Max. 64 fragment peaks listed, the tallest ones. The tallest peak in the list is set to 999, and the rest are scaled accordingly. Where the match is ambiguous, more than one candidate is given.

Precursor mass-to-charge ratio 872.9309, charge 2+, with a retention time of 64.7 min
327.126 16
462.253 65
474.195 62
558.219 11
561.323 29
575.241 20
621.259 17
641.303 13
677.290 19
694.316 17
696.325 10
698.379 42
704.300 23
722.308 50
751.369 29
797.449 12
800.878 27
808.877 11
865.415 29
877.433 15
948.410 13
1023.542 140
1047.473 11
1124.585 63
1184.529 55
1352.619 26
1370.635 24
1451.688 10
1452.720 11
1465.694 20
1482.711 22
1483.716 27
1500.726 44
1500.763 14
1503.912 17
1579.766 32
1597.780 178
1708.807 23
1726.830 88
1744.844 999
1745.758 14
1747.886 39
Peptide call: FPNDFTPEVHVSLDK [0.99]
Mods: none
Theoretical neutral mass: 1743.8468 Da
Share of listed intensity explained: 84%
From protein: Hemoglobin embryonic subunit alpha-like (LOC116059739, A0A8C9X054)
Order taken from the database: N3-D4, P7-E8, D14-K15
Fragment ions: internal-PND 327.126, y(4)+ 462.253, b(4)+ 474.195, y(5)+ 561.323, internal-PNDFT 575.241, b(5)+ 621.259, a(6)+ 694.316, y(6)+ 698.379, b(6)-H2O+ 704.300, b(6)+ 722.308, y(7)+ 797.449, b(8)+ 948.410, y(9)+ 1023.542, b(9)+ 1047.473, y(10)+ 1124.585, b(10)+ 1184.529, b(12)-H2O+ 1352.619, b(12)+ 1370.635, b(13)-H2O+ 1465.694, y(13)-H2O+ 1482.711, b(13)+ 1483.716, y(13)+ 1500.726, y(14)-H2O+ 1579.766, y(14)+ 1597.780, p+ 1744.844

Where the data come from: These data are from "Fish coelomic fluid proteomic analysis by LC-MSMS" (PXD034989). Protein digestion was performed with trypsin. Acquisition was done on timsTOF Pro.